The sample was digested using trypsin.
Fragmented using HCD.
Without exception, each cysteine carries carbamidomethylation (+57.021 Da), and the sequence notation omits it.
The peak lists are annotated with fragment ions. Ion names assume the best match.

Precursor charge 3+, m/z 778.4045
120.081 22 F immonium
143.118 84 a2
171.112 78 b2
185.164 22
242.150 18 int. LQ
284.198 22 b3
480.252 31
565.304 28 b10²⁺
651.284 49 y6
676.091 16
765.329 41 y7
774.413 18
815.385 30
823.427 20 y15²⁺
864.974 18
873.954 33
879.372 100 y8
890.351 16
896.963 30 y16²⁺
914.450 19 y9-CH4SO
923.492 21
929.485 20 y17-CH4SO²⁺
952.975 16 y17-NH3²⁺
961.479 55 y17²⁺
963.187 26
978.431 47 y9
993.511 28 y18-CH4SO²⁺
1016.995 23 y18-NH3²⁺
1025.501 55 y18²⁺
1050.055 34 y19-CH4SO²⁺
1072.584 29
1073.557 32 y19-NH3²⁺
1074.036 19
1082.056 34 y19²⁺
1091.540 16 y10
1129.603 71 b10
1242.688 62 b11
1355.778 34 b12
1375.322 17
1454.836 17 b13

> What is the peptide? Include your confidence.
1. AVLQEFGRIDILVNNGGM(+15.99)SQR (confidence 99%)

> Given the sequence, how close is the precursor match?
Calculated m/z: 778.4059; error: -1.8 ppm.